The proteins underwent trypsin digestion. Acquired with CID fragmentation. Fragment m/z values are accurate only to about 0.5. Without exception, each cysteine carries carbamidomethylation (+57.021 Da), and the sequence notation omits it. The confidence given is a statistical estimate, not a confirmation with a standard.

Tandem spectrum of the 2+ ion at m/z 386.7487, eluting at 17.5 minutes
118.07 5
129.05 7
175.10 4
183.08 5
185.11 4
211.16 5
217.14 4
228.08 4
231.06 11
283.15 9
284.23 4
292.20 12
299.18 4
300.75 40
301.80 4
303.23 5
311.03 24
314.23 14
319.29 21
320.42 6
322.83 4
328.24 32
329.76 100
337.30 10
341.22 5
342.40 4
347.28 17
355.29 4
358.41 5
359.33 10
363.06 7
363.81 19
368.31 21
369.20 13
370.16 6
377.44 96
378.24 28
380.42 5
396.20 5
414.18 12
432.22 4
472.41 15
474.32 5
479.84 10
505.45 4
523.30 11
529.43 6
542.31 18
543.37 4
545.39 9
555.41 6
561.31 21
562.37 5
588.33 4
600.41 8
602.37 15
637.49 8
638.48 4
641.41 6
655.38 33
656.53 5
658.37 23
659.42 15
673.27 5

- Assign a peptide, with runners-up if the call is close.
    KTAIQIV, probability 98%

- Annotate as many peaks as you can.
  y1: 118.07
y2: 231.06
b3-H2O: 283.15
b6 2+: 328.24
y3-H2O: 341.22
precursor-H2O 2+: 377.44
b4-H2O: 396.20
b4: 414.18
b5: 542.31
b6: 655.38
b6 13C: 656.53

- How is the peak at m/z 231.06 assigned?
  m/z 231.06 is assigned as y2, that is, the last 2 residues (IV), charge 1+.